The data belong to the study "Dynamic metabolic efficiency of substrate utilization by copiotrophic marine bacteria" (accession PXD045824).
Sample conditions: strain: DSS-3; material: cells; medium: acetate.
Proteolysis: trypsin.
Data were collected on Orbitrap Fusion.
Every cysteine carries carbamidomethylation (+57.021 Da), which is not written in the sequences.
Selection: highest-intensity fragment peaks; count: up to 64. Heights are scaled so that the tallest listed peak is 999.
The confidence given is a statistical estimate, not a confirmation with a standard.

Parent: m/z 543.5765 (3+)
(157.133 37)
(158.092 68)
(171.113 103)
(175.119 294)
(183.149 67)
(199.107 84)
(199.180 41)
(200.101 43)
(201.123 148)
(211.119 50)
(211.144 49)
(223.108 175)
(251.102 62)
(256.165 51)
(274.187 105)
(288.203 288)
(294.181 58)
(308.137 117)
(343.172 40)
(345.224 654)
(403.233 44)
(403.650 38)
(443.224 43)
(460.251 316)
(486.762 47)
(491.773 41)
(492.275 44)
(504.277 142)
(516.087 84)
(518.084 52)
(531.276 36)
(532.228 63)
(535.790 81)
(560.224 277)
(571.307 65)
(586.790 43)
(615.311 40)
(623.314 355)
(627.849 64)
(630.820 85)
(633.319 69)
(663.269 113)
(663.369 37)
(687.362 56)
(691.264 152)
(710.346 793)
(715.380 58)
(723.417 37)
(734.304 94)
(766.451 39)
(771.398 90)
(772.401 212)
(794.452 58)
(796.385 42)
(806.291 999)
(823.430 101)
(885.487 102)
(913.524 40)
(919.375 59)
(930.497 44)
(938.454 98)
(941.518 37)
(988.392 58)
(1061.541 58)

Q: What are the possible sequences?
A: ARDCGMDISYDGIR
P(correct): 99%

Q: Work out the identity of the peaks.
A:
- y1-NH3+, 158.092
- int(GI), 171.113
- y1+, 175.119
- int(IS), 201.123
- b2-NH3+, 211.119
- int(SY-CO), 223.108
- int(SY), 251.102
- y2+, 288.203
- b3+, 343.172
- y3+, 345.224
- b7++, 403.650
- y4-NH3+, 443.224
- y4+, 460.251
- a5+, 532.228
- b5+, 560.224
- y5+, 623.314
- a6+, 663.269
- b6+, 691.264
- y6+, 710.346
- b7+, 806.291
- y7+, 823.430
- b8+, 919.375
- y8+, 938.454
- b9-H2O+, 988.392